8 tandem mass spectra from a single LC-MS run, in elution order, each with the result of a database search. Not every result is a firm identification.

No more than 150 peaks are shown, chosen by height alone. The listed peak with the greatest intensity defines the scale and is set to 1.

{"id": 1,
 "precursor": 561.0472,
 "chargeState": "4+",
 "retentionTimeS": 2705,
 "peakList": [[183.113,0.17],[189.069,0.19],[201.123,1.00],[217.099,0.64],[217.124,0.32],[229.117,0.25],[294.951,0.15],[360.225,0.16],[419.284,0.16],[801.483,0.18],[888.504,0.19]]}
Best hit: VEVSSEEKLTNHSTINLNVK
Reliability: 0.60
Interpreted peaks:
y3 360.225
y7 801.483
y8 888.504
b2 229.117
a2 201.123

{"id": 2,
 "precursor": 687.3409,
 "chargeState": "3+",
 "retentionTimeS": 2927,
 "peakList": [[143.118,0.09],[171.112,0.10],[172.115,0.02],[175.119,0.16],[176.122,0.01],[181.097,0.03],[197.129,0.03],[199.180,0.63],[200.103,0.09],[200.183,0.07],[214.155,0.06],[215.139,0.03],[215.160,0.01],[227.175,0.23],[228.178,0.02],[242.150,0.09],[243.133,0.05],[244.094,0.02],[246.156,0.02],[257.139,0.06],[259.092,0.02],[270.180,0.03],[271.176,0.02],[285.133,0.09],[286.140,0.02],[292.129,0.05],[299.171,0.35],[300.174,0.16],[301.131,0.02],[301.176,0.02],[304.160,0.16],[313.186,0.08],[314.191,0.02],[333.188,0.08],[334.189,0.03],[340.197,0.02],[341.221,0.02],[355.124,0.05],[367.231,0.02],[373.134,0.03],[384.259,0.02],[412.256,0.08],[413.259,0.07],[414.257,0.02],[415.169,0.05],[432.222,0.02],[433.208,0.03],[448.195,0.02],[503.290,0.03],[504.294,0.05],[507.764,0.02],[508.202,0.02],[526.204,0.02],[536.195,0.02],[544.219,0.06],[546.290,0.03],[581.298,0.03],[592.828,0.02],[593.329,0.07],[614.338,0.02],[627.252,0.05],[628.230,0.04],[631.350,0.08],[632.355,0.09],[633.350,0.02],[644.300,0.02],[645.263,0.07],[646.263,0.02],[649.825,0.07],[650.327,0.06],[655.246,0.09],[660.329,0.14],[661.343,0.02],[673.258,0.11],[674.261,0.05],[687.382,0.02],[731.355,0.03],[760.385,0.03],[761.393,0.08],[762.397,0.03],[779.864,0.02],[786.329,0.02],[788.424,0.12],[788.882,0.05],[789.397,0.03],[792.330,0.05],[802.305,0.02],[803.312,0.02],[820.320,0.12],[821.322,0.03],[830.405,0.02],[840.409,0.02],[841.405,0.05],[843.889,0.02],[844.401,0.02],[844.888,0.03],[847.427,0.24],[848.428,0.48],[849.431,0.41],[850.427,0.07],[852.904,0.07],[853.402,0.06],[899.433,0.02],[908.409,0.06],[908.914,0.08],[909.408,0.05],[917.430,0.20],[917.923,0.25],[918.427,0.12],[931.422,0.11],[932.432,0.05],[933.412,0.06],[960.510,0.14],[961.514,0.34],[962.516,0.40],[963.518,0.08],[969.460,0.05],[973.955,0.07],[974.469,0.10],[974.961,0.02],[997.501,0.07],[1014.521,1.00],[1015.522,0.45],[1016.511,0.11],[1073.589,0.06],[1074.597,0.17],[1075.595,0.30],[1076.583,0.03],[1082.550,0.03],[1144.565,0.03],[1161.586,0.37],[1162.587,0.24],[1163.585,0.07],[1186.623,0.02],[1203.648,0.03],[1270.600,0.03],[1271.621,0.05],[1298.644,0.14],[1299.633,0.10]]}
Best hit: LLEENYHFPEKNIEER
Reliability: 0.99
Interpreted peaks:
y1 175.119
y2 304.160
y3 433.208
y4 546.290
y5 660.329
y6 788.424
y8 1014.521
y8^2+ 507.764
y9 1161.586
y9^2+ 581.298
y10 1298.644
y10^2+ 649.825
y11^2+ 731.355
y13^2+ 852.904
y14^2+ 917.430
y15^2+ 973.955
b2 227.175
b7 899.433
y8-NH3 997.501
y9-NH3 1144.565
y12-NH3^2+ 779.864
y13-H2O^2+ 843.889
y13-NH3^2+ 844.401
y14-H2O^2+ 908.409
y14-NH3^2+ 908.914
a2 199.180
EEN-H2O internal 355.124
EEN internal 373.134
NYH internal 415.169
YHF internal 448.195
EENY internal 536.195
ENYH internal 544.219
y1 M+1 176.122
a2 M+1 200.183
b2 M+1 228.178
y10^2+ M+1 650.327
y13^2+ M+1 853.402
y14-NH3^2+ M+1 909.408
y8 M+1 1015.522
y9 M+1 1162.587
y9 M+2 1163.585
Probable co-eluting peptide: VAQLISEQGISAR [z=2] - b2 171.112, y2 246.156, b3 299.171, y3 333.188, b4 412.256, y5 503.290, y6 631.350, y8 847.427, y9 960.510, y10 1073.589

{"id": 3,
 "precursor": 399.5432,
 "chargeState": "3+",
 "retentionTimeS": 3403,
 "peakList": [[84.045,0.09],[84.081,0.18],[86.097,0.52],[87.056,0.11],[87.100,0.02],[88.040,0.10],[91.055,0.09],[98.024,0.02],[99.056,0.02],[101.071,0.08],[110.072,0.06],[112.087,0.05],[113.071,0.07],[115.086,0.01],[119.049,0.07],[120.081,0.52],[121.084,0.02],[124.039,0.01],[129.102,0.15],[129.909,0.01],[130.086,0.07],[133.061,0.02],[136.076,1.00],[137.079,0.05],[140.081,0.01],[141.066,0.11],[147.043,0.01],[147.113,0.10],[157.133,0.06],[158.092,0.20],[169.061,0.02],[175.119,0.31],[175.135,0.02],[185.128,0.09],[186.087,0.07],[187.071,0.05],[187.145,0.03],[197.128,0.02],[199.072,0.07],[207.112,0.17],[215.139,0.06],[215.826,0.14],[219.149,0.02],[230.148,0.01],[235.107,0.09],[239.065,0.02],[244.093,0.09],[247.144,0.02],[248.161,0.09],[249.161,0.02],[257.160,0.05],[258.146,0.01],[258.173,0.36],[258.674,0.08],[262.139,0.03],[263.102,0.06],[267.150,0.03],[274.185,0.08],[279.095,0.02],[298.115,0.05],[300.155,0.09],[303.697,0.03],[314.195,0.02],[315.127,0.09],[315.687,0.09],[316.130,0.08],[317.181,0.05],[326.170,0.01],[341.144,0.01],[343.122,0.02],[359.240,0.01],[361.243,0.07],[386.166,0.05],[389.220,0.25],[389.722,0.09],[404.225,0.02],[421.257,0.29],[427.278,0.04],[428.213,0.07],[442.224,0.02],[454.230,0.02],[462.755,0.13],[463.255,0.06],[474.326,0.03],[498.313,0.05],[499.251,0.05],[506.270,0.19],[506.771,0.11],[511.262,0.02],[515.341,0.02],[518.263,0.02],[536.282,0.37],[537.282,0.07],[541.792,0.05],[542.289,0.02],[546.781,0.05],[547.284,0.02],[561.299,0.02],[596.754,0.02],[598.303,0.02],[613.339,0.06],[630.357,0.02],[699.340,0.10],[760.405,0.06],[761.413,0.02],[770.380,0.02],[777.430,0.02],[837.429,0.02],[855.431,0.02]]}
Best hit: NASFFDALRR
Reliability: 0.99
Interpreted peaks:
y1 175.119
y4 515.341
y4^2+ 258.173
y5^2+ 315.687
y6 777.430
y6^2+ 389.220
y7^2+ 462.755
y8^2+ 506.270
y9^2+ 541.792
b2 186.087
y2-NH3 314.195
y3-NH3 427.278
y4-NH3 498.313
y5-NH3 613.339
y6-NH3 760.405
b2-NH3 169.061
a1 87.056
a2 158.092
DAL internal 300.155
L/I immonium 86.097
D immonium 88.040
R-NH3 immonium 112.087
F immonium 120.081
L/I immonium M+1 87.100
F immonium M+1 121.084
y4^2+ M+1 258.674
y6^2+ M+1 389.722
y7^2+ M+1 463.255
y8^2+ M+1 506.771
y9^2+ M+1 542.289
y6-NH3 M+1 761.413

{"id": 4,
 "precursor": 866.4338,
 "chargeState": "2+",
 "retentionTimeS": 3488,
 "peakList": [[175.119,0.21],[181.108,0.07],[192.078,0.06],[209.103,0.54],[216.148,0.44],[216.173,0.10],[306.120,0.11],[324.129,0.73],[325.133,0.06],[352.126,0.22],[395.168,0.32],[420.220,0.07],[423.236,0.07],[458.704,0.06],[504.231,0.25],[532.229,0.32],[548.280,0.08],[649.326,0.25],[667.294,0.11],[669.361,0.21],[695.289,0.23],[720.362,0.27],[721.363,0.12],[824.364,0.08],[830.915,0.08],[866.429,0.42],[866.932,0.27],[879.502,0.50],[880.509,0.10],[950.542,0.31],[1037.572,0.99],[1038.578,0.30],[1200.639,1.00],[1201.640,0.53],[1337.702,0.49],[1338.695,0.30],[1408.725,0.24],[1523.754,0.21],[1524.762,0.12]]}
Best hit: AHDAHYSAPIFVTFR
Reliability: 0.99
Interpreted peaks:
y1 175.119
y3 423.236
y5 669.361
y7 879.502
y8 950.542
y9 1037.572
y10 1200.639
y11 1337.702
y12 1408.725
y13 1523.754
y14^2+ 830.915
b2 209.103
b3 324.129
b4 395.168
b5 532.229
b6 695.289
b3-H2O 306.120
a2 181.108
a5 504.231
a6 667.294
precursor^2+ 866.429
b3 M+1 325.133
precursor^2+ M+1 866.932
y7 M+1 880.509
y9 M+1 1038.578
y10 M+1 1201.640
y11 M+1 1338.695
y13 M+1 1524.762

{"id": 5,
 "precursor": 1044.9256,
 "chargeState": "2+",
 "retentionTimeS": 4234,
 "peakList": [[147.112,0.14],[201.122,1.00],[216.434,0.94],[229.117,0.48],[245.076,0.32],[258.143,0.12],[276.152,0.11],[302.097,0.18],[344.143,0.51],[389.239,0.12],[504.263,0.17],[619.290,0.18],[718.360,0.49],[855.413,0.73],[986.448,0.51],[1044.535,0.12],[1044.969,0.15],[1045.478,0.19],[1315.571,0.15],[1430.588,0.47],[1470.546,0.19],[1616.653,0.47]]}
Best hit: DLDEGEDDDVMHVDDLEK
Reliability: 0.90
Interpreted peaks:
y1 147.112
y2 276.152
y3 389.239
y4 504.263
y5 619.290
y6 718.360
y7 855.413
y8 986.448
y11 1315.571
y12 1430.588
y14 1616.653
b2 229.117
b3 344.143
b13 1470.546
y2-H2O 258.143
a2 201.122
DE internal 245.076
DEG internal 302.097

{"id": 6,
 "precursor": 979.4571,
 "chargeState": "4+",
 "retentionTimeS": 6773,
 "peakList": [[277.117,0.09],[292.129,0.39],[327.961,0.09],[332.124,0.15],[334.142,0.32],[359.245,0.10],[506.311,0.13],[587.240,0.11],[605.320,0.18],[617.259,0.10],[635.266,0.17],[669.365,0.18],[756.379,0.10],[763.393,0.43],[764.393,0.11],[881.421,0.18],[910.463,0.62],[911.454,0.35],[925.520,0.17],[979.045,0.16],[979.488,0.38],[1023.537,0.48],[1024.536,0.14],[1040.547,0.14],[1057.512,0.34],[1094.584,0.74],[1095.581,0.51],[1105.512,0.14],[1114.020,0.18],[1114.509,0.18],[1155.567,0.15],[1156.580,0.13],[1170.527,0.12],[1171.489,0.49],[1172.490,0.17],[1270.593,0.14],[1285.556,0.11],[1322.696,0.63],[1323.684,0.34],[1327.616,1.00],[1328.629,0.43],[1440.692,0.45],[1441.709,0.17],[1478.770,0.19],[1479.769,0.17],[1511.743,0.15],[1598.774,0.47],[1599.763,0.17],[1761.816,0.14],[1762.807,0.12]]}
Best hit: YSTAEYNNLDIYQINSTYYSALGDDDQKYFLAR
Reliability: 0.90
Interpreted peaks:
y3 359.245
y4 506.311
y5 669.365
y7 925.520
y8 1040.547
y9 1155.567
y10 1270.593
y11 1327.616
y12 1440.692
y13 1511.743
y13^2+ 756.379
y14 1598.774
y15 1761.816
y15^2+ 881.421
y19^2+ 1114.020
b10 1171.489
y8-NH3 1023.537
y19-NH3^2+ 1105.512
b3-H2O 334.142
YQ internal 292.129
y8-NH3 M+1 1024.536
y9 M+1 1156.580
b10 M+1 1172.490
y11 M+1 1328.629
y15 M+1 1762.807

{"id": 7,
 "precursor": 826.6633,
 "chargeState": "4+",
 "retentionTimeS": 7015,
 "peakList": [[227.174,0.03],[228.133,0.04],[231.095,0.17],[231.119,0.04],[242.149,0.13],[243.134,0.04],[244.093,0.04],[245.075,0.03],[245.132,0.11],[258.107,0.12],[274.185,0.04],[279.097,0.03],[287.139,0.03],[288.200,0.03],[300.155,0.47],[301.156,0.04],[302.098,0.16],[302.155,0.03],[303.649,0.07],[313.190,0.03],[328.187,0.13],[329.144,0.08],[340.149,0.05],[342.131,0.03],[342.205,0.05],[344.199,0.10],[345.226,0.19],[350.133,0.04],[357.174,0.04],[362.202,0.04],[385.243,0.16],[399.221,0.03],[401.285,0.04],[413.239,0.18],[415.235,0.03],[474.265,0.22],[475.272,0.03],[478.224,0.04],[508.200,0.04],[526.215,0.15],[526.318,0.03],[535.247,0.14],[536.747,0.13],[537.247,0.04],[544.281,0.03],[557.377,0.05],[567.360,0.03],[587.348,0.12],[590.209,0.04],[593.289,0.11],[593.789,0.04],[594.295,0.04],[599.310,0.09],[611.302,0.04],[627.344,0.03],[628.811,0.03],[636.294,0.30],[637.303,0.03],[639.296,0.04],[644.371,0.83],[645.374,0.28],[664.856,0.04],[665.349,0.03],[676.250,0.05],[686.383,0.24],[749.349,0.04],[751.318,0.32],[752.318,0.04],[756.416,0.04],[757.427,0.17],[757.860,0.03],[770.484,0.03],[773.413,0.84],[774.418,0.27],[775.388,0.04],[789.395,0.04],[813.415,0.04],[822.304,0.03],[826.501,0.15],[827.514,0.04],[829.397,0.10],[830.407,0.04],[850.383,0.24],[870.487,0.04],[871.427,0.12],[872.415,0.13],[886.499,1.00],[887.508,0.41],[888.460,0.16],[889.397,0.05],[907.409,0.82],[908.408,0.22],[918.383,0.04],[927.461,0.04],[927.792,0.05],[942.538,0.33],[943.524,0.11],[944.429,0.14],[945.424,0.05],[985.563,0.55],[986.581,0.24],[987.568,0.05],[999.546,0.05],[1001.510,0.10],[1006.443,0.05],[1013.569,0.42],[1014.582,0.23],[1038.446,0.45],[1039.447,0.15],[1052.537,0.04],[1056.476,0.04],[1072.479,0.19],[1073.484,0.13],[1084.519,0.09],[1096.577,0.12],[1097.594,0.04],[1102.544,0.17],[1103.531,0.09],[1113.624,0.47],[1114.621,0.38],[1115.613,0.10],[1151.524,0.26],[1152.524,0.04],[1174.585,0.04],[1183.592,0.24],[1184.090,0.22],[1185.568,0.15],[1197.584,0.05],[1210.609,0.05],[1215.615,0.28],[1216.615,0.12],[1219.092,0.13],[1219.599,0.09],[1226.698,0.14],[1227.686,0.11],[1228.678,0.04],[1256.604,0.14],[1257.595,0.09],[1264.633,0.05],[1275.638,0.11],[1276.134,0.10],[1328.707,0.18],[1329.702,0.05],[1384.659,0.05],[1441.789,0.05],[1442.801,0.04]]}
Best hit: TEENKNLDQLAQEYDASQIQVLEGLEAVR
Reliability: 0.99
Interpreted peaks:
y2 274.185
y3 345.226
y4 474.265
y5 587.348
y6 644.371
y7 773.413
y8 886.499
y9 985.563
y10 1113.624
y11 1226.698
y13 1441.789
b2 231.095
b7 829.397
b8 944.429
b9 1072.479
b9^2+ 536.747
b10 1185.568
b10^2+ 593.289
b11 1256.604
b11^2+ 628.811
b12 1384.659
y6-NH3 627.344
y10-NH3 1096.577
b3-H2O 342.131
b20-NH3^2+ 1151.524
LEG internal 300.155
AQE internal 329.144
YDA internal 350.133
LDQ internal 357.174
LEGL internal 413.239
LEG internal M+1 301.156
y4 M+1 475.272
b9^2+ M+1 537.247
b10^2+ M+1 593.789
b10^2+ M+2 594.295
y6 M+1 645.374
y7 M+1 774.418
b7 M+1 830.407
y8 M+1 887.508
b9 M+1 1073.484
y10 M+1 1114.621
y13 M+1 1442.801
Probable co-eluting peptide: DVIADEKPFSILLMGVDTGSSER [z=3] - b3 328.187, b4 399.221, y4 478.224, y5 535.247, y6 636.294, y7 751.318, y8 850.383, y9 907.409, y10 1038.446, b11 1215.615, b12 1328.707

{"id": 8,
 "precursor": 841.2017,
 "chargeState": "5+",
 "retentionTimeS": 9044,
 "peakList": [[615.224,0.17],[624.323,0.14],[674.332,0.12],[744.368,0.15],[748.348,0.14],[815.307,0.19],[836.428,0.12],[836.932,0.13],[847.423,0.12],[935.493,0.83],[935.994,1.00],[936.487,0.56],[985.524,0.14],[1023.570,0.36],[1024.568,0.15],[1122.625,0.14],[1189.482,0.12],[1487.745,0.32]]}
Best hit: DNQQEAEPNYWIEDDSWLVPTAISYDVPFRDFTLK
Reliability: 0.60
Interpreted peaks:
y8 1023.570
y9 1122.625
y12 1487.745
y12^2+ 744.368
y14^2+ 836.428
y16^2+ 935.493
b5 615.224
b7 815.307
b10 1189.482
y14^2+ M+1 836.932
y16^2+ M+1 935.994
y8 M+1 1024.568

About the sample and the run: Organism of origin: Streptococcus mutans serotype C. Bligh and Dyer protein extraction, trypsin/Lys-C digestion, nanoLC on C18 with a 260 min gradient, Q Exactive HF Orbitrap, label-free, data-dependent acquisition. The sample: material: cytoplasmic membrane; medium: Terleckyj defined medium; genotype: srtA deletion. Digestion was done with trypsin. Acquired on Q Exactive HF.